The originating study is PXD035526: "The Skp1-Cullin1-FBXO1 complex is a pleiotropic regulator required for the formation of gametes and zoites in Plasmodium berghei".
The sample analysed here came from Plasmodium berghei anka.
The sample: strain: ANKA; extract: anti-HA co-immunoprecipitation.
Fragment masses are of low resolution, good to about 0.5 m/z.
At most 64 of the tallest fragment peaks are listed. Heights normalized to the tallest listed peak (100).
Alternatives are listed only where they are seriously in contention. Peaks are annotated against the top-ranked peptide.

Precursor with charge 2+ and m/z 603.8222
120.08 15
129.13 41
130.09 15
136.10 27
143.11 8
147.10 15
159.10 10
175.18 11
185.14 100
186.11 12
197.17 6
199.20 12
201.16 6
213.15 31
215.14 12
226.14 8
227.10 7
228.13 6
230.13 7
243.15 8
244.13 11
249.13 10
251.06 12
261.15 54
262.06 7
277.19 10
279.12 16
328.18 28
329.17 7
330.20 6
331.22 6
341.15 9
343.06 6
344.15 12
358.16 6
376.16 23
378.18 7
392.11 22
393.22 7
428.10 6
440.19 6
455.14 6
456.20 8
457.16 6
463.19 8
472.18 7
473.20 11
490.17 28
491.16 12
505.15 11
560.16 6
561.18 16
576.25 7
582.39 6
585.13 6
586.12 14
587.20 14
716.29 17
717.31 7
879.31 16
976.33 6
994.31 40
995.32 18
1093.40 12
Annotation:
147.10	y1
261.15	y2
376.16	y3
490.17	y4
716.29	y6
879.31	y7
440.19	y7++
994.31	y8
1093.40	y9
213.15	b2
328.18	b3
129.13	y1-H2O
243.15	y2-H2O
244.13	y2-NH3
358.16	y3-H2O
472.18	y4-H2O
185.14	a2
463.19	a4
576.25	a5
473.20	b4-H2O or y4-NH3
136.10	Imm-Y
995.32	y8 M+1
Match: IVDYLLNN[+0.9840]NK
Chance of being right: 95%
Mods: deamidation on N8
Calculated monoisotopic mass: 1205.6292 Da
Neutral mass: 1205.630 Da